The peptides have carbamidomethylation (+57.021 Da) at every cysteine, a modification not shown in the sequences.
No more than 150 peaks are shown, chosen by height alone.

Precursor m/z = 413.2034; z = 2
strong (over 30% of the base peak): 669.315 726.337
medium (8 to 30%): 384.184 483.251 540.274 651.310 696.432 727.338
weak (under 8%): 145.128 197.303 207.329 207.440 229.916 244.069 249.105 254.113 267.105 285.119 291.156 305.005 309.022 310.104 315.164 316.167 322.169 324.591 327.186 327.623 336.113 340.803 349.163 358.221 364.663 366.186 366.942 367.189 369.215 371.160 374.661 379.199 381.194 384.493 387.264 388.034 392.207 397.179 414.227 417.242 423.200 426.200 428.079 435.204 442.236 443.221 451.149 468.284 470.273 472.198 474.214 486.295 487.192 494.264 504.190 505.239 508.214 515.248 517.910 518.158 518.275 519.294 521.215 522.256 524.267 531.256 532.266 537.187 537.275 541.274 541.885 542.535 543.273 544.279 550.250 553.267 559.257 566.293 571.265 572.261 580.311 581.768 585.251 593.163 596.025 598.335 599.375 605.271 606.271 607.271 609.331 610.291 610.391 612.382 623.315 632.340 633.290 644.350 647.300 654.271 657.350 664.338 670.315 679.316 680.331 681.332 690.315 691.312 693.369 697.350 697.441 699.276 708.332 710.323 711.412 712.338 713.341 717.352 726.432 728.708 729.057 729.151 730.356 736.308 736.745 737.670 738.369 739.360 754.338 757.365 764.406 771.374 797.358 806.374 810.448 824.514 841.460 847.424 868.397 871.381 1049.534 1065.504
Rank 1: VGEGVVEH (secure)
Modified residues: none; Theoretical neutral mass: 824.4028 Da; Matched intensity: 51%; Backbone bonds with an ion: 6 of 7; Source protein: Putative peptidase domain-containing protein (PDIGIT_LOCUS2863, A0A9W4U5V0); Protein positions: 197-204; Specificity: one end was not made by the enzyme; Order taken from the database: E7-H8
What each peak is:
  285.12 y2
  384.18 y3
  483.25 y4
  540.27 y5
  669.32 y6
  726.34 y7
  267.11 y2-H2O
  651.31 y6-H2O
  708.33 y7-H2O
  541.27 y5 iso1
  670.32 y6 iso1
  727.34 y7 iso1

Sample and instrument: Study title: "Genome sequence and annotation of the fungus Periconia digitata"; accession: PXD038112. The sample was prepared from Periconia digitata. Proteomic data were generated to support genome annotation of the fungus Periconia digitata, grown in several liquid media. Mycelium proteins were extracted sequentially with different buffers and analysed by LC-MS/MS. Mycelium ground in liquid nitrogen, sequential Tris/NaCl/urea/guanidine extraction, reduction, alkylation, trypsin digestion, C18 cleanup; nanoUHPLC timsTOF Pro PASEF DDA, Aurora C18 column, 57 min gradient. Experimental condition: strain: Y3 (CNCM I-4278); material: mycelium. Digestion protease: trypsin. Measurements were performed with timsTOF Pro as the instrument.